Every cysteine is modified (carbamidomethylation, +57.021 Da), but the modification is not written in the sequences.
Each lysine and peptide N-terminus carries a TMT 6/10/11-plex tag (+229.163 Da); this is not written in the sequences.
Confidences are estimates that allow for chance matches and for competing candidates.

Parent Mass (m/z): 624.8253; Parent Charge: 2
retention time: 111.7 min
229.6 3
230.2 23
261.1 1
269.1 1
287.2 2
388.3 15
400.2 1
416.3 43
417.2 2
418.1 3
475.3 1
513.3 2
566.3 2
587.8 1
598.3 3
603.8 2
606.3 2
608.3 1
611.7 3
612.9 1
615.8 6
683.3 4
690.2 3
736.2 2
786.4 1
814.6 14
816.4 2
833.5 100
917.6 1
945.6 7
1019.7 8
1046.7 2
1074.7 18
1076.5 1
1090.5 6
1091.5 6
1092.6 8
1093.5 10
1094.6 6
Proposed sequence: WPIGMMER
Estimated confidence: 99%
Modified residues: only the fixed ones; Error: +0.2 ppm; Matched intensity: 66%; Bonds covered: 4 of 7; Protein: Alpha-1,4 glucan phosphorylase (PAPYR_3115, A0ABQ8UUU0); Location: 439-446; Precursor neutral mass: 1247.636 Da
Fragment matches:
229.6 3 = n/a
230.2 23 = n/a
261.1 1 = n/a
269.1 1 = n/a
287.2 2 = n/a
388.3 15 = a1
400.2 1 = n/a
416.3 43 = b1
417.2 2 = n/a
418.1 3 = y3-NH3
475.3 1 = n/a
513.3 2 = n/a
566.3 2 = n/a
587.8 1 = n/a
598.3 3 = n/a
603.8 2 = n/a
606.3 2 = n/a
608.3 1 = n/a
611.7 3 = n/a
612.9 1 = n/a
615.8 6 = precursor-H2O²⁺
683.3 4 = n/a
690.2 3 = n/a
736.2 2 = n/a
786.4 1 = n/a
814.6 14 = b5
816.4 2 = y7-NH3
833.5 100 = y7
917.6 1 = n/a
945.6 7 = b6
1019.7 8 = n/a
1046.7 2 = n/a
1074.7 18 = b7
1076.5 1 = n/a
1090.5 6 = n/a
1091.5 6 = n/a
1092.6 8 = n/a
1093.5 10 = n/a
1094.6 6 = n/a

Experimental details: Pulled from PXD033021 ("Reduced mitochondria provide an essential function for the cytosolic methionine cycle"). The sample derives from Paratrimastix pyriformis. Sample details: material: cells; tmt channels: differential centrifugation subcellular fractions (LOPIT). Digestion enzyme: trypsin. The mass spectrometer used was Orbitrap Fusion, with CID as the fragmentation method. Fragments were measured at unit resolution, so match them within 0.5 m/z.